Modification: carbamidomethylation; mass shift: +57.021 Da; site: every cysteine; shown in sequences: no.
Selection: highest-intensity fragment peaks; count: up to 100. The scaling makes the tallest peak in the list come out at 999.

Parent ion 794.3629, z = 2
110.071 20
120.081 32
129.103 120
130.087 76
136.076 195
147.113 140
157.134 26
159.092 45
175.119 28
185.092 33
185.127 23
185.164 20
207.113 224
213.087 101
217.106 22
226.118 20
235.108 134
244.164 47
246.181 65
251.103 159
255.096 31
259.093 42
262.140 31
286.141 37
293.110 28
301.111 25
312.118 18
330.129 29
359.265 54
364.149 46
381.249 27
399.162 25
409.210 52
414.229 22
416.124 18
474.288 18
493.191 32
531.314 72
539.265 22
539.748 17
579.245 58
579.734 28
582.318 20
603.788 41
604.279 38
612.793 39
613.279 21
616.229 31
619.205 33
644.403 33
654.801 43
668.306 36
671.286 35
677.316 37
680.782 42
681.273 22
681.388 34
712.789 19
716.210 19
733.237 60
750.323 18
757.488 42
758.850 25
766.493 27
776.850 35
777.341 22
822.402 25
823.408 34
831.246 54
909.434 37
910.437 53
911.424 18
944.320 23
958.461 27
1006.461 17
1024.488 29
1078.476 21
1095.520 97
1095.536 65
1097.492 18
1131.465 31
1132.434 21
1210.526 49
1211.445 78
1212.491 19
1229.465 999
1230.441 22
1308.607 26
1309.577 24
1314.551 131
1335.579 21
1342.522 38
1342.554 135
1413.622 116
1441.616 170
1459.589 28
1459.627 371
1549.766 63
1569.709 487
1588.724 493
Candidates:
#1 AYEEANDLLGDIVK plus a calcium ion in place of two protons (+37.947 Da), site not determined [fairly high]
From protein: Pyruvate carboxylase (SMACR_05967, A0A8S8ZUM7)
Assignments:
| m/z | ion |
|---|---|
| 129.103 | y1-H2O |
| 130.087 | y1-NH3 |
| 136.076 | immonium Y |
| 147.113 | y1 |
| 207.113 | a2 |
| 235.108 | b2 |
| 246.181 | y2 |
| 259.093 | int EE |
| 286.141 | int LGD |
| 312.118 | int EEA-H2O |
| 330.129 | int EEA |
| 359.265 | y3 |
| 364.149 | b3 |
| 474.288 | y4 |
| 493.191 | b4 |
| 531.314 | y5 |
| 539.265 | y10-H2O²⁺ |
| 603.788 | y11-H2O²⁺ |
| 604.279 | y11-NH3²⁺ |
| 612.793 | y11²⁺ |
| 644.403 | y6 |
| 668.306 | y12-H2O²⁺ |
| 677.316 | y12²⁺ |
| 750.323 | y13-NH3²⁺ |
| 757.488 | y7 |
| 758.850 | y13²⁺ |
| 831.246 | b7 |
| 944.320 | b8 |
| 1024.488 | y9 |
| 1095.536 | y10 |
| 1211.445 | b11-H2O |
| 1229.465 | b11 |
| 1314.551 | a12 |
| 1342.554 | b12 |
| 1413.622 | a13 |
| 1441.616 | b13 |

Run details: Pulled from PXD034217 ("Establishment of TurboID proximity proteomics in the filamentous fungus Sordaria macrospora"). In terms of species, the sample is from Sordaria macrospora. Sample conditions: material: mycelium; medium: Sordaria Westergaard's medium with 50 nM biotin and 40 mg/L arginine; time: 4 days growth; treatment: biotin boost 10 µM, 30 min; extract: biotin affinity purification (Strep-Tactin). The protein sample was treated with trypsin for digestion. The instrument used was Q Exactive HF. Processing: isotope clusters collapsed and converted to charge 1; other peaks left as measured.